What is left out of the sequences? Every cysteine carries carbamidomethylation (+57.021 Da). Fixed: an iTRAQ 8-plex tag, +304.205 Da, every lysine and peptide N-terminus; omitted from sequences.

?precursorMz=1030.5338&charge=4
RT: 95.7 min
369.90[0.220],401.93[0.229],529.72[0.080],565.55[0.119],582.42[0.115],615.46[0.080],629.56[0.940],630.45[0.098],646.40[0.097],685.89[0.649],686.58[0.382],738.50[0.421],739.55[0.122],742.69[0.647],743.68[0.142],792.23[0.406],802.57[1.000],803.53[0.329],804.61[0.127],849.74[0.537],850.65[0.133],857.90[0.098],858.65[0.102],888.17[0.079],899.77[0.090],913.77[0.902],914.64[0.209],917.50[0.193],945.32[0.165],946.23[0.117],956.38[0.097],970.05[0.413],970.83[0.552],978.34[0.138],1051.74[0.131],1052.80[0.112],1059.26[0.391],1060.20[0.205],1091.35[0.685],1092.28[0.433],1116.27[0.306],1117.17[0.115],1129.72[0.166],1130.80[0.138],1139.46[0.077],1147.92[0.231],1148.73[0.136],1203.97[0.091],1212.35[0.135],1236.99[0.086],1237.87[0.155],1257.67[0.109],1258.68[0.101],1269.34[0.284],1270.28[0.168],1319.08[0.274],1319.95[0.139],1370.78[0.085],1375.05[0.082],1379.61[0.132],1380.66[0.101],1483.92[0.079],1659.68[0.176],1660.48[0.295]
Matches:
1) EREPELAQLLVDQIYENAM(+15.99)IAAGLVDDPRAM(+15.99)VGR	90%
Calculated monoisotopic mass: 4118.1083 Da | Cleavages seen: 15 of 33 | Source protein: Heat shock protein 75 kDa, mitochondrial (Trap1, Q5XHZ0) | Residues whose order the peaks leave open: E1-E5, A18-D26, P28-R34
Interpreted peaks:
802.57,y7
629.56,b8(2+)
913.77,b13(2+)
1091.35,y20(2+)
685.89,b9(2+)
742.69,b10(2+)
849.74,b12(2+)
970.05,b14(2+)
792.23,b11(2+)
1059.26,y29(3+)
803.53,y7 13C
1116.27,b16(2+)
1269.34,y23(2+)
1319.08,y24(2+)
1147.92,y21(2+)
401.93,y7(2+)
917.50,y8
1659.68,b27(2+)
1129.72,b7
945.32,y18(2+) or b5
1130.80,b7 13C
1051.74,b15(2+)
565.55,b7(2+)
1257.67,b8
1258.68,b8 13C
1370.78,b9
1375.05,y25(2+)
529.72,b6(2+)
1483.92,b10
888.17,y17(2+)
1139.46,y21-NH3(2+)

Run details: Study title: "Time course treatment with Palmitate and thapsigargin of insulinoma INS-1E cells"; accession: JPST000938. This one is from Rattus rattus. The sample: material: INS-1E insulinoma cells; strain: INS-1E. The peptides come from proteins digested with trypsin. Note that the data were acquired on LTQ Orbitrap Velos with CID fragmentation. Fragment tolerance: 0.5 m/z.